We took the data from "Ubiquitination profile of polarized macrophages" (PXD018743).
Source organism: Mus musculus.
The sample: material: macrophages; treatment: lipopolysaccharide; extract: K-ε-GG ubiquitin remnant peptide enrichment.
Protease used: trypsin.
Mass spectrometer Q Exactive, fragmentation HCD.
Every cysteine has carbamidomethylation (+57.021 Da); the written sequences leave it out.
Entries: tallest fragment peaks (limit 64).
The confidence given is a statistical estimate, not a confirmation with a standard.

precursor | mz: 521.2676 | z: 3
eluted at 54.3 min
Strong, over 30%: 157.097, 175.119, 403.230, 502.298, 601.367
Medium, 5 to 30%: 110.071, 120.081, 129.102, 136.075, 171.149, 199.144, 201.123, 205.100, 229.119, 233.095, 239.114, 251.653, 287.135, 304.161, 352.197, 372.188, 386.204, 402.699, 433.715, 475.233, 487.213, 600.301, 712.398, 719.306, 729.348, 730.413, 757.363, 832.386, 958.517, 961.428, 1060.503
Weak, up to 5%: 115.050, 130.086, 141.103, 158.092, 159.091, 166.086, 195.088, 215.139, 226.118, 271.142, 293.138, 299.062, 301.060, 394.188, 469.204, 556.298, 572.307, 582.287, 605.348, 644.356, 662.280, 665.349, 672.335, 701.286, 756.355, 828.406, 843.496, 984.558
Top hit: TMK[GG]EDLEVVVER
Confidence in the match: confident
Competing matches: nothing close
Formula: C65H112N18O24S
Theoretical neutral mass: 1560.7818 Da
Precursor error: -0.5 ppm
Bonds covered: 10 of 11
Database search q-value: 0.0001
Species: Mus musculus
Order taken from the database: T1-M2
Labelled peaks:
158.092,y1-NH3
171.149,internal VV-CO
175.119,y1
199.144,internal VV
201.123,internal DL-CO
205.100,a2
229.119,internal DL
233.095,b2
251.653,y4²⁺
287.135,y2-NH3
304.161,y2
372.188,internal K[GG]E
386.204,y3-NH3
403.230,y3
469.204,internal K[GG]ED-H2O
475.233,b3
487.213,internal K[GG]ED
502.298,y4
600.301,internal K[GG]EDL
601.367,y5
665.349,y10²⁺
701.286,b5-H2O
712.398,y6-H2O
719.306,b5
730.413,y6
832.386,b6
843.496,y7
958.517,y8
961.428,b7
1060.503,b8